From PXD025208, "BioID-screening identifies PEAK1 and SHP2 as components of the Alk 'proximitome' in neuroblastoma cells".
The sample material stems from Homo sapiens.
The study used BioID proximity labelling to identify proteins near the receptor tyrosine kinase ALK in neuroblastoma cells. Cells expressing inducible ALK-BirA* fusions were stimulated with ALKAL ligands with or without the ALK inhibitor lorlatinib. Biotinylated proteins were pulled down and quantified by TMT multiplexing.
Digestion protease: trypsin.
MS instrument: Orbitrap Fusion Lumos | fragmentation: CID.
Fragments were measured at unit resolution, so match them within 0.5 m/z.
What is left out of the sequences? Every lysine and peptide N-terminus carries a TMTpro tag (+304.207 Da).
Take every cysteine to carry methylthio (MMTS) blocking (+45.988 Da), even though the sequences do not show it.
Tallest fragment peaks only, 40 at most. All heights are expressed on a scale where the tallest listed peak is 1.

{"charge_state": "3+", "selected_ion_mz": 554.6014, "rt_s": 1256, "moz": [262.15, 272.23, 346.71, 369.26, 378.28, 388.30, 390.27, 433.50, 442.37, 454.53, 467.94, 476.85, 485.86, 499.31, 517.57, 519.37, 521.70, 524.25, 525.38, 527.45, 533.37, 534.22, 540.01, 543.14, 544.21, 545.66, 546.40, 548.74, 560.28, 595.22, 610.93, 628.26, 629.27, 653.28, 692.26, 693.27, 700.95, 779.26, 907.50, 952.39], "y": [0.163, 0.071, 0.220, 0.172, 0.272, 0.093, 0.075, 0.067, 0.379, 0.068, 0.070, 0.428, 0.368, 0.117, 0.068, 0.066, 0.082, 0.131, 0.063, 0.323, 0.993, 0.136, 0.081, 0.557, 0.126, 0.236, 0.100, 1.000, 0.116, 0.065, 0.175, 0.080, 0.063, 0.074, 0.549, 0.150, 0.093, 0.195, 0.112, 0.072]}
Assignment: HTPDQSPGM(ox)ESR
Reliability: near certain, 99%
Competing matches: none
Calculated mass: 1660.7800 Da
Matched intensity: 64%
Bonds covered: 7 of 11
Source protein: G protein-regulated inducer of neurite outgrowth 1 (GPRIN1, Q7Z2K8)
Neutral mass: 1660.782 Da
Residues whose order the peaks leave open: P3-D4, G8-E10, S11-R12
Peaks accounted for: 548.74 precursor-18^3; 543.14 b2; 692.26 y6; 476.85 b6-18^2; 442.37 b1 or b5^2; 485.86 b6^2; 378.28 b4^2; 346.71 y6^2; 779.26 y7; 610.93 y11^2; 262.15 y2; 693.27 y6 iso1; 544.21 b2 iso1; 560.28 y10^2; 907.50 y8; 700.95 b10^2; 390.27 y7^2; 952.39 b6-18; 272.23 b2^2; 454.53 y8^2; 595.22 y5